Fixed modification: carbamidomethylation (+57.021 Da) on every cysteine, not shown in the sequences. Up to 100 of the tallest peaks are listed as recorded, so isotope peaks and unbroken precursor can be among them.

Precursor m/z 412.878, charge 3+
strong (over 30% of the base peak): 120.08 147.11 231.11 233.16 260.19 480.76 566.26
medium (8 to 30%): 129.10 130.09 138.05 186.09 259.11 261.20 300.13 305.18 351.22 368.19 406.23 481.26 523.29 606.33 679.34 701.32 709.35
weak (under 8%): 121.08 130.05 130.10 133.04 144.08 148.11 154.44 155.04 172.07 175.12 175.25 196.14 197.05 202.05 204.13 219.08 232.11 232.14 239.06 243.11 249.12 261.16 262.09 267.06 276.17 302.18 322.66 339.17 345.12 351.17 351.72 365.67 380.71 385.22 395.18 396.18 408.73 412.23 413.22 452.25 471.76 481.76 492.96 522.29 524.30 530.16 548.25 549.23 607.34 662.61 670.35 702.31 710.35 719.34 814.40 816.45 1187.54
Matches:
1. EFGSDGRVELK (0.99)
Calculated monoisotopic mass: 1235.6146 Da; Explained intensity: 37%; Bonds covered: 6 of 10; Source protein: RNA-binding protein FUS (fust-1, Q18265); Protein positions: 190-200; Taxon: Caenorhabditis elegans; Observed mass: 1235.612 Da; Residues whose order the peaks leave open: E1-F2, G6-E9
Assigned peaks: 120.08 (imm. F), 147.11 (y1), 480.76 (y9++), 260.19 (y2), 129.10 (y1-H2O), 481.26 (y9++ M+1), 130.09 (y1-NH3), 261.20 (y2 M+1), 351.22 (y6++), 259.11 (b2-H2O), 452.25 (y8++), 249.12 (a2), 351.72 (y6++ M+1), 816.45 (y7), 130.10 (y1-H2O M+1), 148.11 (y1 M+1), 408.73 (y7++), 121.08 (imm. F M+1), 471.76 (y9-H2O++)

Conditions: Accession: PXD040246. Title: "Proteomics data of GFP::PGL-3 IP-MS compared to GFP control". The sample is from Caenorhabditis elegans. Sample conditions: material: embryos; treatment: heat stress (26 °C); extract: GFP-Trap immunoprecipitation. Digestion enzyme: trypsin. Mass spectrometer: Orbitrap Exploris 480. Fragmentation method: HCD.